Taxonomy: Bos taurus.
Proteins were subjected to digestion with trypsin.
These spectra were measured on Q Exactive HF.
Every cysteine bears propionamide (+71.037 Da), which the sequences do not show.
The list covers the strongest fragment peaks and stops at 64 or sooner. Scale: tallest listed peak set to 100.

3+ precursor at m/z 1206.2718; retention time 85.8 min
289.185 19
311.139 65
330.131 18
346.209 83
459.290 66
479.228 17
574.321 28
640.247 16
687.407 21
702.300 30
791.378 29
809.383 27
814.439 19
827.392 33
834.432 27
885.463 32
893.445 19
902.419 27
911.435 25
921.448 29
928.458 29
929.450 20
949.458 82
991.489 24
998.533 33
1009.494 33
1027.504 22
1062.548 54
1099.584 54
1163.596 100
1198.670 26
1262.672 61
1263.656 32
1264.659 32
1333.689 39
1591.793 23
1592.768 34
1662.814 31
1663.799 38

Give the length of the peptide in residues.
The peptide is 35 residues long.

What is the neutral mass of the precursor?
M = (m/z − 1.00728) × 3 = 3615.794 Da.

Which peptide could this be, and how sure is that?
1) YFVSSGSVTVNADSSVQLLAEEAVTLDM(ox)LDLGAAK | secure

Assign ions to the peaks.
- 289.185: y3
- 346.209: y4
- 459.290: y5
- 574.321: y6
- 687.407: y7
- 834.432: y8
- 949.458: y9
- 1062.548: y10
- 1163.596: y11
- 1262.672: y12
- 1333.689: y13
- 1591.793: y15
- 1662.814: y16
- 311.139: b2
- 827.392: b8
- 928.458: b9
- 1027.504: b10
- 885.463: y9-64
- 1198.670: y12-64
- 479.228: b4-18
- 809.383: b8-18
- 1009.494: b10-18
- 330.131: int. AEE